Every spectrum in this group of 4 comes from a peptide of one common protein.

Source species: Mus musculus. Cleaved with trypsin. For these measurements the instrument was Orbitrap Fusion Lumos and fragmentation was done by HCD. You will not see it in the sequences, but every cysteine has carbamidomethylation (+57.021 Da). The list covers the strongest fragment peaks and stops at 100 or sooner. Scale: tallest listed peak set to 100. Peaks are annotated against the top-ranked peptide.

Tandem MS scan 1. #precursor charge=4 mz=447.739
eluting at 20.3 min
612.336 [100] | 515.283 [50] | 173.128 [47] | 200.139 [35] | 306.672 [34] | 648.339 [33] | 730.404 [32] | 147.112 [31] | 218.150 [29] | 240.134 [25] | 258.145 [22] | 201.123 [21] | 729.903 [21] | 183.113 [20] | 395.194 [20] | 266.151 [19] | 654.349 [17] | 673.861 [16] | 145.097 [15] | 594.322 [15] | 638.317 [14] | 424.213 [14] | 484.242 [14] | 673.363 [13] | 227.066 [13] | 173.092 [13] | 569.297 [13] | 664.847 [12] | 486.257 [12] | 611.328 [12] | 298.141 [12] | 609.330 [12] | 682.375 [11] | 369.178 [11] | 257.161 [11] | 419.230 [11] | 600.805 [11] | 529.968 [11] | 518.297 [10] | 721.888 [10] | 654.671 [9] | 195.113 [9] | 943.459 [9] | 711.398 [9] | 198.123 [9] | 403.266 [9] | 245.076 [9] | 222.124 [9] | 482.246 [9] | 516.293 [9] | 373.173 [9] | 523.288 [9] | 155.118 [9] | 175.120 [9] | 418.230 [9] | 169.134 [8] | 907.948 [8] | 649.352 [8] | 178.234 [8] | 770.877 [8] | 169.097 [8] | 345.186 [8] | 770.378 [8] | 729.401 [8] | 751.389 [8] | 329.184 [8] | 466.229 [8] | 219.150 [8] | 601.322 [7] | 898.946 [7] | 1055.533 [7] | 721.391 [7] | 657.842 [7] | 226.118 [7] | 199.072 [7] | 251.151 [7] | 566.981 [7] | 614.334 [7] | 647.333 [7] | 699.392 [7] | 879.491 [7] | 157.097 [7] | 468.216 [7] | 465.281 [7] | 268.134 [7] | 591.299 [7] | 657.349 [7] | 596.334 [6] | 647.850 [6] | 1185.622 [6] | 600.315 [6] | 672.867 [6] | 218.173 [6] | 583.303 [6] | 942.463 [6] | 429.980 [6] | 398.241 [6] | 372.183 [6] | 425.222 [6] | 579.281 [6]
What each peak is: 147.112 (y1 +K); 218.150 (y2 +A); 418.230 (y4 +AE); 515.283 (y5 +P); 258.145 (y5^2+); 612.336 (y6 +P); 306.672 (y6^2+); 711.398 (y13^2+); 429.980 (y15^4+ +KS(+79.97)); 200.139 (b2 +AK); 468.216 (b8^2+); 425.222 (b11^3+ +IKP); 201.123 (y2-NH3); 329.184 (y3-H2O); 594.322 (y6-H2O); 183.113 (b2-NH3); 465.281 (b5-H3PO4); 419.230 (b8-H3PO4^2+); 266.151 (int PPA); 298.141 (int PAE); 369.178 (int PAEA); 373.173 (int KED); 395.194 (int PPAE); 466.229 (int PPAEA); 486.257 (int KEDI); 569.297 (int PVKED); 682.375 (int PVKEDI)
Candidate peptides:
- AKS(+79.97)PVKEDIKPPAEAK (prob. 0.99)

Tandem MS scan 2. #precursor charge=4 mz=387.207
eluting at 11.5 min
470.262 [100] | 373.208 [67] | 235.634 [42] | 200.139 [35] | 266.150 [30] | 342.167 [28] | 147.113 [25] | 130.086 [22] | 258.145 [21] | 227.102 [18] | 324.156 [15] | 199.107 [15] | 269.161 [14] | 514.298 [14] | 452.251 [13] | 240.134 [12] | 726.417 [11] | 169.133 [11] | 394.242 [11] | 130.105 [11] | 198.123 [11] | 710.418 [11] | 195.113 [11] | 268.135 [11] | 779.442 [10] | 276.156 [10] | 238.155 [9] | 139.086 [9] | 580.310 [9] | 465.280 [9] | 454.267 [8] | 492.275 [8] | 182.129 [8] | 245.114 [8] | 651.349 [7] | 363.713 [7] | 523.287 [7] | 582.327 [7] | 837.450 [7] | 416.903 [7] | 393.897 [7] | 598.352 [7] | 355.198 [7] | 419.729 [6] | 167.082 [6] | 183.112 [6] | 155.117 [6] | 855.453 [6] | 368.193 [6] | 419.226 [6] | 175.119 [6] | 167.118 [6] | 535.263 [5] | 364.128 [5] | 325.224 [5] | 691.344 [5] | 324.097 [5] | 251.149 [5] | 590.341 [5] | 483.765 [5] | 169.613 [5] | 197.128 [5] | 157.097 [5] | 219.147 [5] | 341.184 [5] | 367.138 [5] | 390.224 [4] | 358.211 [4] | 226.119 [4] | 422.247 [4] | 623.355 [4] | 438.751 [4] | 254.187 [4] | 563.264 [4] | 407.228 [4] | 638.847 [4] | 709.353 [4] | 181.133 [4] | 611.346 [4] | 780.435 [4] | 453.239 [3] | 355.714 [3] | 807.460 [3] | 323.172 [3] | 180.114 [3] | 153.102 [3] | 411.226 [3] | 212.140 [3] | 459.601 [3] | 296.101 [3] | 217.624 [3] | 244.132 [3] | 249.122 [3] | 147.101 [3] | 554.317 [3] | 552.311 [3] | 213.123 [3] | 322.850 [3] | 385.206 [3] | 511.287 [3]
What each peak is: 147.113 (y1 +K); 276.156 (y2 +E); 373.208 (y3 +P); 470.262 (y4 +P); 235.634 (y4^2+); 598.352 (y5 +K); 726.417 (y7 +GA); 363.713 (y7^2+); 855.453 (y8 +E); 492.275 (y9^2+ +K); 590.341 (y11^2+ +PV); 393.897 (y11^3+); 200.139 (b2 +AK); 367.138 (b3 +S(+79.97)); 563.264 (b5 +PV); 691.344 (b6 +K); 130.086 (y1-NH3); 258.145 (y2-H2O); 355.198 (y3-H2O); 452.251 (y4-H2O); 453.239 (y4-NH3); 837.450 (y8-H2O); 419.226 (y8-H2O^2+); 483.765 (y9-NH3^2+); 182.129 (b2-H2O); 183.112 (b2-NH3); 269.161 (b3-H3PO4); 465.280 (b5-H3PO4); 779.442 (b8-H3PO4); 390.224 (b8-H3PO4^2+); 535.263 (a5); 167.118 (int PP-CO); 169.133 (int PV-CO); 195.113 (int PP); 197.128 (int PV); 199.107 (int PE-CO); 227.102 (int PE); 296.101 (int KS(+79.97)); 324.156 (int PPE); 325.224 (int PVK); 364.128 (int S(+79.97)PV); 454.267 (int PVKE); 511.287 (int PVKEG); 582.327 (int PVKEGA); 419.729 (y8-H2O^2+ iso1)
Candidate peptides:
- AKS(+79.97)PVKEGAKPPEK (prob. 0.99)

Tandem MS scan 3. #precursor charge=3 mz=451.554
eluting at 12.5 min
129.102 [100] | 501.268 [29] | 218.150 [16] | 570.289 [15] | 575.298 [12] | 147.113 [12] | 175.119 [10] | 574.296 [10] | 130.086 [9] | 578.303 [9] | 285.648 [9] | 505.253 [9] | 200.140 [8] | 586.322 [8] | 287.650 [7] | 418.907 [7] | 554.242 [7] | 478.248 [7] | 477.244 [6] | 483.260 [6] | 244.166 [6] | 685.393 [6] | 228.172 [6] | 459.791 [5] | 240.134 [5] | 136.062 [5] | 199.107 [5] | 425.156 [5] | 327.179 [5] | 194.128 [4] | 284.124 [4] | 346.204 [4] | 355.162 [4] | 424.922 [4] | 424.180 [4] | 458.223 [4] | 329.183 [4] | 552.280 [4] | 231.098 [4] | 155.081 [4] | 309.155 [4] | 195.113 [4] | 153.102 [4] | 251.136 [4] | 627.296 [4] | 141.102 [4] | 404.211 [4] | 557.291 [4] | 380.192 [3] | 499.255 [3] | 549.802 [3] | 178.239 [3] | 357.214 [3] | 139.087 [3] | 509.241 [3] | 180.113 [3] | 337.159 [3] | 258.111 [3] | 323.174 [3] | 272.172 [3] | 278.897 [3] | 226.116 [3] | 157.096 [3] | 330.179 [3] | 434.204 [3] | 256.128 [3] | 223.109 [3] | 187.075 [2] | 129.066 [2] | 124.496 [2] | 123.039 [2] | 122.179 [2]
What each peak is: 147.113 (y1 +K); 218.150 (y2 +A); 404.211 (y4 +GE); 501.268 (y5 +P); 251.136 (y5^2+); 434.204 (y8^2+ +AKS(+79.97)); 627.296 (y11^2+ +KEE); 228.172 (b2 +VK); 357.214 (b3 +E); 557.291 (b5 +EA); 685.393 (b6 +K); 129.102 (y1-H2O); 130.086 (y1-NH3); 200.140 (y2-H2O); 329.183 (y3-H2O); 483.260 (y5-H2O); 570.289 (y6-H3PO4); 285.648 (y6-H3PO4^2+); 554.242 (y10-H2O^2+); 578.303 (y11-H3PO4^2+); 258.111 (int GEA); 284.124 (int PGE); 355.162 (int PGEA); 458.223 (int KEEA)
Candidate peptides:
- VKEEAKS(+79.97)PGEAK (prob. 0.99)

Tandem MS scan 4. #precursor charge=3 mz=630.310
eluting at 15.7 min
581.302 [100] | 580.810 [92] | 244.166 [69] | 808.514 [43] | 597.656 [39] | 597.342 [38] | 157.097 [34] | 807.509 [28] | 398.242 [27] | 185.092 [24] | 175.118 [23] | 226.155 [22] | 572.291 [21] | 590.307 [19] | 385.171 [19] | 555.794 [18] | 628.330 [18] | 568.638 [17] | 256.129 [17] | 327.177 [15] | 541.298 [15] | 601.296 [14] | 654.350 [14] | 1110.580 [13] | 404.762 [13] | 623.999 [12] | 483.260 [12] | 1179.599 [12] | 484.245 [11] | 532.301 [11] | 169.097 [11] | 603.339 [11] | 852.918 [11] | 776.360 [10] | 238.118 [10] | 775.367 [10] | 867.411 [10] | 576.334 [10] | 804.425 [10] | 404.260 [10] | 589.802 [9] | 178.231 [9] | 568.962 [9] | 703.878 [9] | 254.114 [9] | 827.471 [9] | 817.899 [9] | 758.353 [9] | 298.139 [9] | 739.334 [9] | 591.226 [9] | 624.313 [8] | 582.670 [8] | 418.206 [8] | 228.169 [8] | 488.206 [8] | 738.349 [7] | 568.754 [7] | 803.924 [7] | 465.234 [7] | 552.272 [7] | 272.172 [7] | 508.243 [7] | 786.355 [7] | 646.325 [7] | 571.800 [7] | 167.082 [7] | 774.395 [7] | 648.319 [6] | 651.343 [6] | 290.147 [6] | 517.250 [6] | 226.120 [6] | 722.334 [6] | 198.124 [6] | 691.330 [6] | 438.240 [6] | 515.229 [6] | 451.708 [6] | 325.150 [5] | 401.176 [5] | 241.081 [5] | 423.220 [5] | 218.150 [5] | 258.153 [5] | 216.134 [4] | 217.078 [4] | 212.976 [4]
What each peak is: 244.166 (y2 +PK); 541.298 (y5 +PAE); 628.330 (y6 +S); 827.471 (y8 +AK); 1110.580 (y11 +PGE); 555.794 (y11^2+); 852.918 (y16^2+); 601.296 (y17^3+ +P); 185.092 (b2 +SP); 256.129 (b3 +A); 385.171 (b4 +E); 484.245 (b5 +V); 226.155 (y2-H2O); 1179.599 (y12-H3PO4); 590.307 (y12-H3PO4^2+); 654.350 (y13-H3PO4^2+); 803.924 (y16-H3PO4^2+); 167.082 (b2-H2O); 238.118 (b3-H2O); 774.395 (b16-H3PO4^2+); 157.097 (a2); 298.139 (int PAE); 483.260 (int PGEAK); 804.425 (y16-H3PO4^2+ iso1)
Candidate peptides:
- SPAEVKS(+79.97)PGEAKSPAEPK (prob. 0.99)

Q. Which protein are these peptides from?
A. Neurofilament heavy polypeptide (Nefh, P19246).

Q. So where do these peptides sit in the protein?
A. VKEEAKSPGEAK (517-528), SPAEVKSPGEAKSPAEPK (673-690), AKSPVKEDIKPPAEAK (793-808), AKSPVKEGAKPPEK (813-826).

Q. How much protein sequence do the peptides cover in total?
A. Coverage 6% (60/1090 residues).